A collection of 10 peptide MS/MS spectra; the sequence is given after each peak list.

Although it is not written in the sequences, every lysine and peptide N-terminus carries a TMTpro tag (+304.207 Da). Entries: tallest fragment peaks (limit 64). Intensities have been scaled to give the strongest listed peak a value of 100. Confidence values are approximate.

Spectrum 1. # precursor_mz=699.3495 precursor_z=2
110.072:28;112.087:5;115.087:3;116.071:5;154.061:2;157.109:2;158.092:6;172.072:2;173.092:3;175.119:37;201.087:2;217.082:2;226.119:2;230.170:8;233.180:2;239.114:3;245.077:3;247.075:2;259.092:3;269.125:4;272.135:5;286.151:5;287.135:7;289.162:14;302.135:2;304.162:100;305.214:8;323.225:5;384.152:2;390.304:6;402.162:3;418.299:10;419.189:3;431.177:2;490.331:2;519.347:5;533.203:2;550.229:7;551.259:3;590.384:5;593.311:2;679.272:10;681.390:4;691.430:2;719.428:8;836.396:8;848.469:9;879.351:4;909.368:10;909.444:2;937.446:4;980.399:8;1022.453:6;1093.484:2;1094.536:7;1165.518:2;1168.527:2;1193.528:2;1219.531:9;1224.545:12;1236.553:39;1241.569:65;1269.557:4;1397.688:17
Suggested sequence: LTAEEMDER
ID confidence: 0.99
Mass error: +1.1 ppm
Protein: Ras GTPase-activating-like protein IQGAP1 (IQGAP1, P46940)
Protein positions: 26-34
Neutral mass: 1396.684 Da
Peaks accounted for:
ion	m/z
imm R-NH3	112.087
y1-H2O	157.109
y1-NH3	158.092
internal TA	173.092
y1	175.119
internal AE	201.087
internal DE-CO	217.082
internal DE	245.077
internal MD	247.075
internal EE	259.092
y2-H2O	286.151
y2-NH3	287.135
internal TAE	302.135
y2	304.162
tag ion	305.214
a1	390.304
y3-NH3	402.162
b1	418.299
y3	419.189
y7-H2O++	431.177
b2	519.347
y4-NH3	533.203
y4	550.229
b3	590.384
y5	679.272
a4	691.430
b4	719.428
b5	848.469
y7	879.351
y8	980.399
b7	1094.536
prec	1397.688

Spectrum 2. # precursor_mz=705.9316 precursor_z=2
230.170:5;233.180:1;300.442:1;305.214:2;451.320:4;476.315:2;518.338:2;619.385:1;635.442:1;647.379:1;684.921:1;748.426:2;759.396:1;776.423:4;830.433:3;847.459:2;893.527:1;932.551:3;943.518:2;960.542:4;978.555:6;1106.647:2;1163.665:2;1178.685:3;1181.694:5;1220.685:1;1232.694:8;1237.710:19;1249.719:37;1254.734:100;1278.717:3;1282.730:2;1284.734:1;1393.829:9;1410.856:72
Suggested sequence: GREEAIK
ID confidence: 0.90
Mass error: -0.1 ppm
Protein: Myosin-11 (MYH11, P35749)
Protein positions: 1639-1645
Neutral mass: 1409.849 Da
Peaks accounted for:
ion	m/z
tag ion	305.214
y1	451.320
b2	518.338
a3	619.385
y3	635.442
b3	647.379
a4	748.426
b4-NH3	759.396
b4	776.423
b5-NH3	830.433
b5	847.459
y5	893.527
a6	932.551
b6-NH3	943.518
b6	960.542
prec	1410.856

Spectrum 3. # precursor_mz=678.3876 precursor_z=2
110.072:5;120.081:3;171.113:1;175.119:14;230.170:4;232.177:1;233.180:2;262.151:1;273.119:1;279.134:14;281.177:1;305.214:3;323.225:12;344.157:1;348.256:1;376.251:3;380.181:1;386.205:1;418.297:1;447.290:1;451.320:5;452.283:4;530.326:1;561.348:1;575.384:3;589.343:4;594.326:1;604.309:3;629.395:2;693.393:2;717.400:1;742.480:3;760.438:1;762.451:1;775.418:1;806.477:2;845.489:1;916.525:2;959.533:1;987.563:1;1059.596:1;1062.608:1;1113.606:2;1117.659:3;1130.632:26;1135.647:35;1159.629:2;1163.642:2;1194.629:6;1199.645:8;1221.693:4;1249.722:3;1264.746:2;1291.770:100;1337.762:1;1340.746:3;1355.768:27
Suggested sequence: AAM(ox)VLFLDR
ID confidence: 0.90
Mass error: +0.2 ppm
Protein: Ryanodine receptor 2 (RYR2, Q92736)
Protein positions: 2466-2474
Neutral mass: 1354.761 Da
Peaks accounted for:
ion	m/z
imm F	120.081
y1	175.119
y2-NH3	273.119
tag ion	305.214
a1	348.256
b1	376.251
y3-NH3	386.205
b2	447.290
b3-CH4SO	530.326
b3	594.326
b4-CH4SO	629.395
b4	693.393
b5-CH4SO	742.480
y6	762.451
b5	806.477
y7-CH4SO	845.489
y8-CH4SO	916.525
b8-CH4SO	1117.659
b8-H2O	1163.642
prec	1355.768

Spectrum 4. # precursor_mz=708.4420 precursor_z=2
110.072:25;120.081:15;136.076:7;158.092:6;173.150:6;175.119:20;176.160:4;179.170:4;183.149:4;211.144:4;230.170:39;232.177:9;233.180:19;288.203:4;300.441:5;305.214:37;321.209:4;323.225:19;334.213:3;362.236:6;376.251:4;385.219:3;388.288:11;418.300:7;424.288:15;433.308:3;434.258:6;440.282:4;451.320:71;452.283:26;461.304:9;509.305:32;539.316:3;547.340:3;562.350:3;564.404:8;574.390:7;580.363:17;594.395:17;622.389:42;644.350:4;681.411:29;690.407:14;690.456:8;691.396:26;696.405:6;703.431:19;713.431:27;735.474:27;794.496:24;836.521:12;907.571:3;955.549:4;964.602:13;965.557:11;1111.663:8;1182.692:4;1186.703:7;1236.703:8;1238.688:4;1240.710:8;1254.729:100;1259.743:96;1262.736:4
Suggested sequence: FGILTEK
ID confidence: 0.99
Mass error: +1.0 ppm
Protein: Electron transfer flavoprotein-ubiquinone oxidoreductase, mitochondrial (ETFDH, Q16134)
Protein positions: 147-153
Neutral mass: 1414.869 Da
Peaks accounted for:
ion	m/z
imm F	120.081
tag ion	305.214
a1	424.288
y1-H2O	433.308
y1	451.320
b1	452.283
b2	509.305
y2-H2O	562.350
y2	580.363
a3	594.395
b3	622.389
y3	681.411
b4	735.474
y4	794.496
b5	836.521
y5	907.571
y6	964.602
b6	965.557

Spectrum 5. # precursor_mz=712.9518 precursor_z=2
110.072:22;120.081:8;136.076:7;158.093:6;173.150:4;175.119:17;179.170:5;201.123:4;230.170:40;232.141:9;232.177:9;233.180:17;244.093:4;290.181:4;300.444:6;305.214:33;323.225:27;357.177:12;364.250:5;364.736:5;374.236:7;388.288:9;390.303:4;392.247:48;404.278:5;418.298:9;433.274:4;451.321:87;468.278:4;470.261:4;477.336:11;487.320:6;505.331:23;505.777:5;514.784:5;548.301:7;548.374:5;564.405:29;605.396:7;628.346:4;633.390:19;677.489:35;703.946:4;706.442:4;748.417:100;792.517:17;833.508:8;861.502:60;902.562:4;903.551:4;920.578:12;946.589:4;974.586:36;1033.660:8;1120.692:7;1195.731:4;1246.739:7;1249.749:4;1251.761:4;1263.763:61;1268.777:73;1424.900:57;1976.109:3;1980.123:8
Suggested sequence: SIQDLIK
ID confidence: 0.99
Mass error: -0.4 ppm
Protein: E3 ubiquitin-protein ligase UBR3 (UBR3, Q6ZT12)
Protein positions: 1391-1397
Neutral mass: 1423.889 Da
Peaks accounted for:
ion	m/z
internal QD	244.093
tag ion	305.214
internal IQD	357.177
a1	364.250
b1	392.247
y1	451.321
internal IQDL	470.261
a2	477.336
b2-H2O	487.320
b2	505.331
y2	564.405
a3	605.396
b3	633.390
y3	677.489
prec-H2O++	703.946
b4	748.417
y4	792.517
a5	833.508
b5	861.502
y5-H2O	902.562
y5-NH3	903.551
y5	920.578
a6	946.589
b6	974.586
y6	1033.660
prec	1424.900

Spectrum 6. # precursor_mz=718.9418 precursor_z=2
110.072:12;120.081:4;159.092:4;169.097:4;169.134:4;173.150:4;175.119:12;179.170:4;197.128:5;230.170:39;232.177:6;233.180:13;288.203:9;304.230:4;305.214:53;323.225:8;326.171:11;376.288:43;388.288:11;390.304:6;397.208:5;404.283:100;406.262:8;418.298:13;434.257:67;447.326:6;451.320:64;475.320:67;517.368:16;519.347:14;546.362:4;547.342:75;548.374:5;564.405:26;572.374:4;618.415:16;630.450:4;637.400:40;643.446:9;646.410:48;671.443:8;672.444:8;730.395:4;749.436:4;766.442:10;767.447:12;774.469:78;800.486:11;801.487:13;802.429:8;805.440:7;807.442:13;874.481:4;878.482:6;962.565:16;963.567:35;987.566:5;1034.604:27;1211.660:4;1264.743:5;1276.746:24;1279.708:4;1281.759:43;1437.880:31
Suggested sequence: VAPVEWK
ID confidence: 0.99
Mass error: +0.4 ppm
Neutral mass: 1435.869 Da
Peaks accounted for:
ion	m/z
imm W	159.092
tag ion	305.214
internal PVE	326.171
a1	376.288
internal APVE	397.208
b1	404.283
a2	447.326
y1	451.320
b2	475.320
b3	572.374
y2	637.400
a4	643.446
b4	671.443
y3	766.442
b5	800.486
y5	962.565

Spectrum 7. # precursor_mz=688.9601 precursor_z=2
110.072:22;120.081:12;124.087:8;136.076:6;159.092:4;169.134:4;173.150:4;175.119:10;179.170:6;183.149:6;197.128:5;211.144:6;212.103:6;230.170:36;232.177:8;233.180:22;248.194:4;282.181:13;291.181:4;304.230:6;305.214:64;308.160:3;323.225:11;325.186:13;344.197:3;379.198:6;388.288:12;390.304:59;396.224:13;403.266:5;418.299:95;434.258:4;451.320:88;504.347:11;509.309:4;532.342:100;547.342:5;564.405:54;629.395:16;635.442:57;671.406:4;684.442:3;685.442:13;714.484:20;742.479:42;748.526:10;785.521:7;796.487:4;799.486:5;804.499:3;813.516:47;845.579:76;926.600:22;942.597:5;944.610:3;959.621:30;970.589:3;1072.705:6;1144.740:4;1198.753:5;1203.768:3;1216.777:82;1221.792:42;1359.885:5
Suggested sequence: INPLALK
ID confidence: 0.99
Mass error: +0.6 ppm
Protein: Apolipoprotein B-100 (APOB, P04114)
Protein positions: 2819-2825
Neutral mass: 1375.906 Da
Peaks accounted for:
ion	m/z
internal PL-CO	183.149
internal PL	211.144
internal NP	212.103
internal PLA	282.181
tag ion	305.214
internal NPL	325.186
a1	390.304
internal NPLA	396.224
b1	418.299
y1	451.320
a2	504.347
b2	532.342
y2	564.405
b3	629.395
y3	635.442
a4	714.484
b4	742.479
y4	748.526
a5	785.521
b5-NH3	796.487
b5	813.516
y5	845.579
b6	926.600
y6-NH3	942.597
y6	959.621

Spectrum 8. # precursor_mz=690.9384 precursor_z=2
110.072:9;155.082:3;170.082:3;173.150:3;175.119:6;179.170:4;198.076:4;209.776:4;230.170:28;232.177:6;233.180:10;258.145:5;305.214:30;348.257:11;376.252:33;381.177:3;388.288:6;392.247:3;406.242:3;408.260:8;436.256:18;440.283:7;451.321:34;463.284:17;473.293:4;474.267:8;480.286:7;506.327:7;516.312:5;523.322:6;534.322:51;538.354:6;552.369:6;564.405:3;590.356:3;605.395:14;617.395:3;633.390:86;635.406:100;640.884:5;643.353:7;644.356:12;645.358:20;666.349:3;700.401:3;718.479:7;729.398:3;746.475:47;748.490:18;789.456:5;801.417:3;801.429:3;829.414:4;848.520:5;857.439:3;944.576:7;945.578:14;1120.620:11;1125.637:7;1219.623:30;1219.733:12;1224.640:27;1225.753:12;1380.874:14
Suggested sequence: ASAVIPSK
ID confidence: 0.99
Mass error: -0.8 ppm
Protein: Inter-alpha-trypsin inhibitor heavy chain H5 (ITIH5, Q86UX2)
Protein positions: 143-150
Neutral mass: 1379.862 Da
Peaks accounted for:
ion	m/z
internal SAV	258.145
tag ion	305.214
a1	348.257
b1	376.252
y1	451.321
b2	463.284
a3	506.327
b3-H2O	516.312
b3	534.322
y2	538.354
a4	605.395
y3-H2O	617.395
b4	633.390
y3	635.406
a5	718.479
b5	746.475
y4	748.490
prec	1380.874

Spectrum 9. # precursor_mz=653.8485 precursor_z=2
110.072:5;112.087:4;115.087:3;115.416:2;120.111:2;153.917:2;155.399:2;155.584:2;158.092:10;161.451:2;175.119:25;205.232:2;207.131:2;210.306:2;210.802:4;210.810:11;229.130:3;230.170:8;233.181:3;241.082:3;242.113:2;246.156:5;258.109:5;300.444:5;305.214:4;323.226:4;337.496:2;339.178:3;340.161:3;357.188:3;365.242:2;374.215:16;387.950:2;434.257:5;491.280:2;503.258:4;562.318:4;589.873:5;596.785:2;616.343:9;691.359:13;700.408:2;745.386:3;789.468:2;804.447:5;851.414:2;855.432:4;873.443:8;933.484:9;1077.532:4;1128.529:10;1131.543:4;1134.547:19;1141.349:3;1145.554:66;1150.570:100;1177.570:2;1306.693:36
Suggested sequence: EQELEQAR
ID confidence: 0.99
Mass error: -1.9 ppm
Protein: Rootletin (CROCC, Q5TZA2)
Protein positions: 847-854
Neutral mass: 1305.682 Da
Peaks accounted for:
ion	m/z
imm R-NH3	112.087
y1-NH3	158.092
y1	175.119
y2-NH3	229.130
y2	246.156
tag ion	305.214
y3-NH3	357.188
y3	374.215
b1	434.257
y4	503.258
b2	562.318
y5	616.343
b3	691.359
y6	745.386
b4	804.447
y7-H2O	855.432
y7	873.443
b5	933.484
prec	1306.693

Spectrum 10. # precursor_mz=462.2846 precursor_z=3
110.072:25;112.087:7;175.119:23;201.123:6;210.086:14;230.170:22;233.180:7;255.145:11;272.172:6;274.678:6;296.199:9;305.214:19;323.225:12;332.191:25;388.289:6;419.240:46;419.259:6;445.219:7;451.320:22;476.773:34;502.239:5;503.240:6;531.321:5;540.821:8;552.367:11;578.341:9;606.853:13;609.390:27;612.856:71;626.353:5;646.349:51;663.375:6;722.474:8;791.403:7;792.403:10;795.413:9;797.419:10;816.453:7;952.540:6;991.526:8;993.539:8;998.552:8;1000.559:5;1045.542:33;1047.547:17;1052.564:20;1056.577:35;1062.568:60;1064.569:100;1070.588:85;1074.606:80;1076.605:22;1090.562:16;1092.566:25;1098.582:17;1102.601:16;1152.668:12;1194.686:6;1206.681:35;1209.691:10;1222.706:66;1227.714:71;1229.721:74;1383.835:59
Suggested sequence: SRDIGTK
ID confidence: 0.90
Mass error: -0.8 ppm
Protein: Myosin-7 (MYH7, P12883)
Protein positions: 1924-1930
Neutral mass: 1383.832 Da
Peaks accounted for:
ion	m/z
imm R-NH3	112.087
b2++	274.678
tag ion	305.214
b3++	332.191
y5++	419.259
y1	451.320
b2-NH3	531.321
y2	552.367
y3	609.390
b3-NH3	646.349
b3	663.375
y4	722.474
b5-NH3	816.453

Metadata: Source species: Homo sapiens. Proteins were digested with trypsin. Source instrument: Q Exactive HF-X. The peak lists were processed by MaxQuant, which moves fragments of known charge to their 1+ m/z.